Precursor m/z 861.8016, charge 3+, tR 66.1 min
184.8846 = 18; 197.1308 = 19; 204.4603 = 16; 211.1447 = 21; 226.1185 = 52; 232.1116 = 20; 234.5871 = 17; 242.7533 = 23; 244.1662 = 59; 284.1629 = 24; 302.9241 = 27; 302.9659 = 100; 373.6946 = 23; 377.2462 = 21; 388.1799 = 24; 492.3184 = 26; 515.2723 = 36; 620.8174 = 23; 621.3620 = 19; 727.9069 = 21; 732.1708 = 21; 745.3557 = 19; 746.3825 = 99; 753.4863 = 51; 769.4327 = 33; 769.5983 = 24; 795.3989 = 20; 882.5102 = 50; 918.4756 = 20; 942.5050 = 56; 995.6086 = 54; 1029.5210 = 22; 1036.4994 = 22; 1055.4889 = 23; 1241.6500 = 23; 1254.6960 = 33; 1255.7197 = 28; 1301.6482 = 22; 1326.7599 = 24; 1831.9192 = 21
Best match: LSREIM(+15.99)PVSTQAC(+57.02)VIEPIVSIPK
Estimated confidence: 0.90
PTMs: oxidation on M6 and carbamidomethylation on C13 | Monoisotopic mass: 2582.3812 Da | Intensity explained: 43% | Backbone bonds with an ion: 8 of 22 | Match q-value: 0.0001 | Neutral mass: 2582.383 Da
Assignments: 244.1662 = y2 +PK, 753.4863 = y7, 377.2462 = y7++, 995.6086 = y9 +IE, 1254.6960 = y11 +C(+57.02)V, 746.3825 = b6, 373.6946 = b6++, 942.5050 = b8 +PV, 1029.5210 = b9 +S, 515.2723 = b9++, 745.3557 = b13++, 620.8174 = b11-H2O++, 211.1447 = internal-PI, 388.1799 = internal-STQA

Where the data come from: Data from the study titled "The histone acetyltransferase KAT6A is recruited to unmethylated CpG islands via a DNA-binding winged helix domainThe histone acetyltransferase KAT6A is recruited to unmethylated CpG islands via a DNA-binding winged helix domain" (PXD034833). The sample comes from Homo sapiens. Sample conditions: strain: HEK293; material: cells; extract: FLAG immunoprecipitation. enzyme=trypsin. The instrument in this experiment was Q Exactive HF; ions were fragmented by HCD.